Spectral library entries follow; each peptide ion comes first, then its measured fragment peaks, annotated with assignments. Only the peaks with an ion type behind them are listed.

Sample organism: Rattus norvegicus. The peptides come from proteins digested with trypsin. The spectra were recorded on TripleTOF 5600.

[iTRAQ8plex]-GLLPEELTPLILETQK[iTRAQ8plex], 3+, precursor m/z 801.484
324.225 19 internal LLP
334.233 13 a(1)
362.226 68 b(1)
447.317 68 a(2)
451.313 97 y(1)
475.311 100 b(2)
560.395 50 a(3)
562.348 35 y(2)-NH3
579.374 14 y(2)
588.409 81 b(3)
680.432 16 y(3)
809.452 23 y(4)
814.487 33 b(5)
904.531 9 y(5)-H2O
943.523 79 b(6)
1139.636 16 b(8)-H2O
ID confidence: 99%

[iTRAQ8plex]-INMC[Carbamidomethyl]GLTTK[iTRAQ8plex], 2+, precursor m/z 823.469
104.054 6 imm(M)
133.044 7 imm(C(cam))
305.213 27 intact tag
349.099 5 internal MC[Carbamidomethyl]G
390.302 24 a(1)
418.290 100 b(1)
451.313 34 y(1)
504.352 4 a(2)
552.364 27 y(2)
635.390 12 a(3)
653.422 8 y(3)
663.387 19 b(3)
880.438 11 b(5)
965.539 6 y(6)-H2O
983.554 6 y(6)
1076.544 4 b(7)-H2O
1114.611 5 y(7)
1177.581 4 b(8)-H2O
1195.609 4 b(8)
1228.625 12 y(8)
ID confidence: 99%